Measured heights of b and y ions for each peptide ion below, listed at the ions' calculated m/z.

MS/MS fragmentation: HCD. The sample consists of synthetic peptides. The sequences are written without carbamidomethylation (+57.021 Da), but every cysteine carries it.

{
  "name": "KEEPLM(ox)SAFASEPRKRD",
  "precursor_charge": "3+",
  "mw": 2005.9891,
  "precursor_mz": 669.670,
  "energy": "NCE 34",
  "mzs": [810.912,336.201,632.326,387.187,671.395,939.954,588.810,875.433,258.145,705.843,134.045,290.146,479.757,553.291,444.238,597.324,418.241],
  "intensities": [999,864,621,567,378,324,297,297,243,243,108,108,108,108,81,81,54],
  "annotation": ["y14++","y5++","y11++","b3","y5","y16++","y10++","y15++","b2","y12++","y1","y2","y8++","y9++","y7++","b5","y3"]
}

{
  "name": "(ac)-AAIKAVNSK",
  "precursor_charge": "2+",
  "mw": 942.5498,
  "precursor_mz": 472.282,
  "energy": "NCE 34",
  "mzs": [646.388,518.293,185.092,348.188,415.758,234.145,147.113,323.698,298.176,447.256,380.240,497.308,759.472,596.377,830.509,710.420,426.271],
  "intensities": [999,889,420,350,340,320,280,280,260,250,220,180,170,100,80,30,20],
  "annotation": ["y6","y5","b2","y3","y8++","y2","y1","y6++","b3","y4","y7++","b5","y7","b6","y8","b7","b4"]
}

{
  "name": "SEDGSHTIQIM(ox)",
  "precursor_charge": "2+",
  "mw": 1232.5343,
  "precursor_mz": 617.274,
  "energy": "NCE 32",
  "mzs": [166.053,955.412,279.137,714.269,827.353,217.082,1068.496,613.221,1017.467,332.109,902.440,407.196,758.387],
  "intensities": [999,470,440,220,210,140,130,110,50,40,30,20,20],
  "annotation": ["y1","b9","y2","b7","b8","b2","b10","b6","y9","b3","y8","y3","y6"]
}

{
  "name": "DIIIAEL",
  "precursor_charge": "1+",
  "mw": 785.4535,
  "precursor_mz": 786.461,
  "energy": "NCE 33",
  "mzs": [342.202,229.118,455.286,526.324,261.145,332.182,445.266,655.366],
  "intensities": [999,639,210,70,50,40,30,20],
  "annotation": ["b3","b2","b4","b5","y2","y3","y4","b6"]
}

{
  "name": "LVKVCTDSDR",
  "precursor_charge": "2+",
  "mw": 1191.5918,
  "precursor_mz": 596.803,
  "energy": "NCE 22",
  "mzs": [490.727,852.352,753.283,440.323,980.447,540.261,377.178,175.119,213.160,341.255,593.253,816.428,1018.487,600.354,492.205,701.401],
  "intensities": [999,340,320,180,180,130,90,80,80,70,70,60,50,30,20,10],
  "annotation": ["y8++","y7","y6","b4","y8","y9++","y3","y1","b2","b3","y5","b7","b9","b5","y4","b6"]
}

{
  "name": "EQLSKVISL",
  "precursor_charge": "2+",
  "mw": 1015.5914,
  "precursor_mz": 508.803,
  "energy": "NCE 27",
  "mzs": [219.134,646.413,759.497,132.102,258.108,559.381,798.472,685.388,332.218,380.252,371.193,885.504,431.286,586.320,444.282,458.225],
  "intensities": [999,490,450,340,270,130,120,100,50,50,40,40,20,20,10,10],
  "annotation": ["y2","y6","y7","y1","b2","y5","b7","b6","y3","y7++","b3","b8","y4","b5","y8++","b4"]
}

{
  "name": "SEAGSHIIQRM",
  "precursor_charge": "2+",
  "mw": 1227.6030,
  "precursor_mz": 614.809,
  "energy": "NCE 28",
  "mzs": [506.771,547.302,660.386,217.082,471.253,540.283,399.226,797.445,434.218,682.315,569.231,1012.536,941.499,571.293,306.159,442.742,795.400,288.119,884.477,923.458,432.173,345.140,150.058],
  "intensities": [999,470,330,290,280,240,230,230,220,210,180,170,160,120,110,110,90,80,80,50,40,30,20],
  "annotation": ["y9++","y4","y5","b2","y8++","b10++","y6++","y6","y3","b7","b6","y9","y8","y10++","y2","y7++","b8","b3","y7","b9","b5","b4","y1"]
}

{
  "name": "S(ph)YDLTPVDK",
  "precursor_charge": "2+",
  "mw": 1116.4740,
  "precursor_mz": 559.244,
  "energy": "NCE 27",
  "mzs": [559.309,672.393,787.420,458.261,262.140,446.096,950.483,147.113,331.069,361.208,475.745,660.228],
  "intensities": [999,739,729,709,150,120,110,80,60,30,20,20],
  "annotation": ["y5","y6","y7","y4","y2","b3","y8","y1","b2","y3","y8++","b5"]
}

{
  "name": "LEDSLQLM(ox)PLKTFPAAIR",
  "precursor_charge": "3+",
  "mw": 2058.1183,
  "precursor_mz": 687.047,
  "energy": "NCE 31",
  "mzs": [1113.678,909.003,243.134,527.330,775.446,687.402,751.432,973.524,630.860,851.490,903.541,358.161,807.974,674.398,175.119,445.193,1260.713,686.336,452.274,558.277,264.169,1016.625,1373.797,288.203,359.240,430.277,508.816,799.420,1501.856],
  "intensities": [999,799,699,519,440,380,270,260,250,250,230,200,200,170,140,130,100,90,80,60,50,50,40,30,30,30,30,30,30],
  "annotation": ["y10","y16++","b2","y5","y7","y12++","y13++","y17++","y11++","y15++","y8","b3","y14++","y6","y1","b4","y11","b6","y8++","b5","y5++","y9","y12","y2","y3","y4","y9++","b7","y13"]
}